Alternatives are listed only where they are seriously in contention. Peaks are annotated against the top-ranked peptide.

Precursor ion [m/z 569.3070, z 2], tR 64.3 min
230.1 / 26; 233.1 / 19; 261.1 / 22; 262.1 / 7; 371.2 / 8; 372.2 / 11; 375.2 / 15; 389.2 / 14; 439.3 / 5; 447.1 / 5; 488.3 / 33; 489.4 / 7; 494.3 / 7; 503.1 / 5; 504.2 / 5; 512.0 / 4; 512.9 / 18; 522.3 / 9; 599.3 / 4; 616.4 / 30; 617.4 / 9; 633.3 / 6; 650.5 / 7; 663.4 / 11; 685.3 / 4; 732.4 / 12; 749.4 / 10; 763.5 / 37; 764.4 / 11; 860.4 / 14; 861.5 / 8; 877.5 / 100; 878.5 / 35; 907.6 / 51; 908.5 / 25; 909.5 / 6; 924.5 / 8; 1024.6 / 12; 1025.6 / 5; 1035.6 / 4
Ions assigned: y3 (389.2), y4 (488.3), y5 (616.4), y6 (763.5), y7 (877.5), y7(2+) (439.3), y8 (1024.6), y8(2+) (512.9), b3 (375.2), b4 (522.3), b5 (650.5), b6 (749.4), y3-18 (371.2), y3-17 (372.2), y5-17 (599.3), b4-18 (504.2), b5-17 (633.3), b6-17 (732.4), a2 (233.1), a4 (494.3), y2 or b2 (261.1), b7-17 or y7-17 (860.4), y4 M+1 (489.4), y5 M+1 (617.4), y6 M+1 (764.4), y7 M+1 (878.5), y8 M+1 (1025.6)
Interpretation: IFNFQVQNK
Confidence in the match: almost certain
Could also be: -
Calculated monoisotopic mass: 1136.5978 Da
Intensity explained: 74%
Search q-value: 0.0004
Protein's organism: Mesomycoplasma hyopneumoniae
Observed mass: 1136.599 Da
Stretches of unproven order: Q7-K9

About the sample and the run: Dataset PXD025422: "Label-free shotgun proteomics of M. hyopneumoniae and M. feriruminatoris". The study covers Mesomycoplasma hyopneumoniae 232 and Mycoplasma feriruminatoris. Washed cell pellets lysed in urea or SDS (FASP) buffer, reduced, alkylated, digested with Lys-C then trypsin, C18 desalted; nanoLC C18 120 min gradient on LTQ-Orbitrap Velos Pro, positive DDA top-20 CID. enzyme=trypsin. Acquisition: CID on LTQ Orbitrap Velos. Fragments were measured at unit resolution, so match them within 0.5 m/z.